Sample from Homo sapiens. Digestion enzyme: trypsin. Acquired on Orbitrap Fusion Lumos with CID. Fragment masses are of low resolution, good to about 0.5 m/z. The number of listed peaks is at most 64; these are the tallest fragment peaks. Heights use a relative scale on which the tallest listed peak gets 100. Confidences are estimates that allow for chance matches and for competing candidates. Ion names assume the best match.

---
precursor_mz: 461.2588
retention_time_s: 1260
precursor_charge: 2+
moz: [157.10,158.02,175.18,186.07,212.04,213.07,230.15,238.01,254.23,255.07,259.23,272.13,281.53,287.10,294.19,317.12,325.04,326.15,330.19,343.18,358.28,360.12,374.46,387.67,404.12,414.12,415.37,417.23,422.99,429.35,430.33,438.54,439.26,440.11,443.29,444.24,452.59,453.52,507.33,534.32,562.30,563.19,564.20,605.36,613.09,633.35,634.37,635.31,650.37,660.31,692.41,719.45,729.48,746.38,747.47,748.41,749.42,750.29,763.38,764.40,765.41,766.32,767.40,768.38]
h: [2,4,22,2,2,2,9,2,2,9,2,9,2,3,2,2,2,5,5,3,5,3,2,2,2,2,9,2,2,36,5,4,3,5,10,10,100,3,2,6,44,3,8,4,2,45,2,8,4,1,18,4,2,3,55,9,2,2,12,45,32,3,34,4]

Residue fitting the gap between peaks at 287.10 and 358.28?
Peak-to-peak difference 71.18; matches alanine (A), residue mass 71.04.

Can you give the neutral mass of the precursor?
Result 920.503 Da; calc: (m/z − 1.00728) × 2.

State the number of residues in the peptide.
The peptide is 7 residues long.

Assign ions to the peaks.
175.18 → y(1)
360.12 → y(3)
254.23 → y(4)^2
564.20 → y(5)
635.31 → y(6)
287.10 → b(1)
358.28 → b(2)
415.37 → b(3)
562.30 → b(4)
633.35 → b(5)
747.47 → b(6)
157.10 → y(1)-H2O
158.02 → y(1)-NH3
272.13 → y(2)-NH3
343.18 → y(3)-NH3
729.48 → b(6)-H2O
330.19 → a(2)
534.32 → a(4)
605.36 → a(5)
719.45 → a(6)
452.59 → precursor-H2O^2
563.19 → b(4) 13C
634.37 → b(5) 13C
748.41 → b(6) 13C

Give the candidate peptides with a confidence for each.
[+229.1629]-GAGFANR, probability 99%

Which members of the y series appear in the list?
y1, y3, y4, y5 and y6.

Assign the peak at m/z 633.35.
Peak m/z 633.35 -> b(5): the first 5 residues (GAGFA), charge 1+.